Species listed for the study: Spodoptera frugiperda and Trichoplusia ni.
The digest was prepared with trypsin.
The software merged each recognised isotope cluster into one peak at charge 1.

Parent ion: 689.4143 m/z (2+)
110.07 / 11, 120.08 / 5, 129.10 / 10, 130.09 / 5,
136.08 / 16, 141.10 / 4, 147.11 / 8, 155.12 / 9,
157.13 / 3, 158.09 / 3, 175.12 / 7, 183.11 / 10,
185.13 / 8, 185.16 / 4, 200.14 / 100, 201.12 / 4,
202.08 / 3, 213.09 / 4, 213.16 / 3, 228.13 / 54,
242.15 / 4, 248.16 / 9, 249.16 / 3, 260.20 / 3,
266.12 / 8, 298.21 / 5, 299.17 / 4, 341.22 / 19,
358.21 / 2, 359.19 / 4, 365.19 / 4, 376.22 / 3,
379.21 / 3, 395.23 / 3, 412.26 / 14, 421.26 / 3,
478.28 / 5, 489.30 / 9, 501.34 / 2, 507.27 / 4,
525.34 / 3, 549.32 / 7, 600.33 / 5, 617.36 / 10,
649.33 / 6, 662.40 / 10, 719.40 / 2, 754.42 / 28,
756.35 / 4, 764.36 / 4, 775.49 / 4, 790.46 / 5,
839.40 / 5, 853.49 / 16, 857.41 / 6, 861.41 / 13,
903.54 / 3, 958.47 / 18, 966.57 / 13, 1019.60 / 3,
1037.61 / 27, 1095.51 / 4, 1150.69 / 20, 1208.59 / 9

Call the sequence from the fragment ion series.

Taking the precursor at m/z 689.4143 with its charge of 2+, we get a neutral mass of 1376.814 Da.

In the y series, reading runs from the C-terminus and begins at water plus a proton (19.018):
y1 147.11: +128.09 = K
y2 248.16: +101.05 = T
y3 376.22: +128.06 = Q
y4 489.30: +113.08 = L/I
y5 617.36: +128.06 = Q
y6 754.42: +137.06 = H
y7 853.49: +99.07 = V
y8 966.57: +113.08 = L/I
y9 1037.61: +71.04 = A
y10 1150.69: +113.08 = L/I
Last y -> MH+ (whole peptide): 227.13 = maybe A + R, or L/I + N, or Q + V; order not shown

b series, read from the N-terminus, starting from a proton (1.007):
b2 228.13: +227.12 = maybe A + R, or L/I + N, or Q + V; order not shown
b3 341.22: +113.09 = L/I
b4 412.26: +71.04 = A
b5 525.34: +113.08 = L/I

Result: <gap 227.12>LALVHQLQTK, incomplete where a mass is shown. L is written for L/I.

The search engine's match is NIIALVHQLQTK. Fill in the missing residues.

The gap of 227.12 is NI, calculated 227.127.
Peptide mass: 1376.814 Da (calculated).

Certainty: confident
Fragment annotation:
m/z 110.07: imm H
m/z 129.10: y1-H2O
m/z 130.09: y1-NH3
m/z 147.11: y1
m/z 157.13: int(IA-CO)
m/z 185.13: int(IA)
m/z 185.16: int(LV-CO)
m/z 200.14: a2
m/z 213.16: int(LV)
m/z 228.13: b2
m/z 242.15: int(QL)
m/z 248.16: y2
m/z 266.12: int(HQ)
m/z 298.21: int(IIA)
m/z 341.22: b3
m/z 358.21: y3-H2O
m/z 359.19: y3-NH3
m/z 365.19: int(VHQ)
m/z 376.22: y3
m/z 379.21: int(HQL)
m/z 395.23: b4-NH3
m/z 412.26: b4
m/z 421.26: int(ALVH)
m/z 478.28: int(LVHQ)
m/z 489.30: y4
m/z 507.27: int(HQLQ)
m/z 525.34: b5
m/z 600.33: y5-NH3
m/z 617.36: y5
m/z 754.42: y6
m/z 853.49: y7
m/z 966.57: y8
m/z 1019.60: y9-H2O
m/z 1037.61: y9
m/z 1150.69: y10